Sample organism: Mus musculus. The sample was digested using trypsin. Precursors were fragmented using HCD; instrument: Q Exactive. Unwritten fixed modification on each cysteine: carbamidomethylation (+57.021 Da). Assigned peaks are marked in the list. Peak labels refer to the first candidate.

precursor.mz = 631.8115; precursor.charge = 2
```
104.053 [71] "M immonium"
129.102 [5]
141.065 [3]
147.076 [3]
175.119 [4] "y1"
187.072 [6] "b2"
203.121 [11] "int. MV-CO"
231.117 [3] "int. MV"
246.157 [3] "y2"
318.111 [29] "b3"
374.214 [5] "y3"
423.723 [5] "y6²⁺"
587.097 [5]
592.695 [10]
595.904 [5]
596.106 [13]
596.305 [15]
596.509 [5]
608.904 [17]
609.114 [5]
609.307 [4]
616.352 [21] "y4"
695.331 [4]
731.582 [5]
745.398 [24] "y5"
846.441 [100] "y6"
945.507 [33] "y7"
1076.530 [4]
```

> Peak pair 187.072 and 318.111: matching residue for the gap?
The gap is 131.039, which matches methionine (M), residue mass 131.040.

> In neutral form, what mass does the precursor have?
1261.608 Da, which is the difference m/z − 1.00728 multiplied by 2.

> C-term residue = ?
Arginine (R)

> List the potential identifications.
- ADMVTEK(+114.04)QAR (prob. 0.99)

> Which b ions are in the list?
b2 and b3.

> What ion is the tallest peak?
m/z 846.441 corresponds to y6, i.e. the last 6 residues (TEKQAR), charge 1+.